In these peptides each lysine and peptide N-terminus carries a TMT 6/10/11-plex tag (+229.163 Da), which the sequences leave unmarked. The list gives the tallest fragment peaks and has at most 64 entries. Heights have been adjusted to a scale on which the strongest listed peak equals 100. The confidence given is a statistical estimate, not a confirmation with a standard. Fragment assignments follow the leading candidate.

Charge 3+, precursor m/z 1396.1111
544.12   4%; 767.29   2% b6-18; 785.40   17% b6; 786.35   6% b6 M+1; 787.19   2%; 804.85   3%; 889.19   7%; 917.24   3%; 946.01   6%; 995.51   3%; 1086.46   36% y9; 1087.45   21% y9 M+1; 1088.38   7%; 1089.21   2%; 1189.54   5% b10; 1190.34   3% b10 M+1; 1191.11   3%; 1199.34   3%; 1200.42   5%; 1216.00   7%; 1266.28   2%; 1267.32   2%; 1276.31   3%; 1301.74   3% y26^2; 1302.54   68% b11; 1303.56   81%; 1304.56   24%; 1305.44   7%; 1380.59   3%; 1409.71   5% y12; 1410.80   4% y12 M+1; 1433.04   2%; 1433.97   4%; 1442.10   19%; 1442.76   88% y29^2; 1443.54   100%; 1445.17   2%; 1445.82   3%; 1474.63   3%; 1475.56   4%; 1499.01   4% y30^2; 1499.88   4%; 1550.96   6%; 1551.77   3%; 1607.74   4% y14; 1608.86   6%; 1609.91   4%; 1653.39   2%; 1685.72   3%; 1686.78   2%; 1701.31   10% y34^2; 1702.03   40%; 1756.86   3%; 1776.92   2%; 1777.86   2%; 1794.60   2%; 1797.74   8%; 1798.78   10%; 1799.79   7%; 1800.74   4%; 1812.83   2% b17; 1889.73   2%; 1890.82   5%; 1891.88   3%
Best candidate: ASPATQPPPLLPPSATGPDATVGGPAPTPLLPPSATASVK selected as M+1 (about even)
Measured neutral mass: 4185.311 Da (M+1 peak)

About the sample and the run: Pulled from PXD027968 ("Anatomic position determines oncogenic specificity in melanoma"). The material is from Homo sapiens. Conditions of this sample: strain: WM3918; material: melanoma cells; genotype: CRKL overexpression; extract: anti-V5 immunoprecipitation; multiplexed groups: V5-tagged CRKL bait (6 replicates) and untagged CRKL control (5 replicates). Digest: trypsin. Instrument: Orbitrap Fusion Lumos; fragmentation: CID. Fragment tolerance: 0.5 m/z.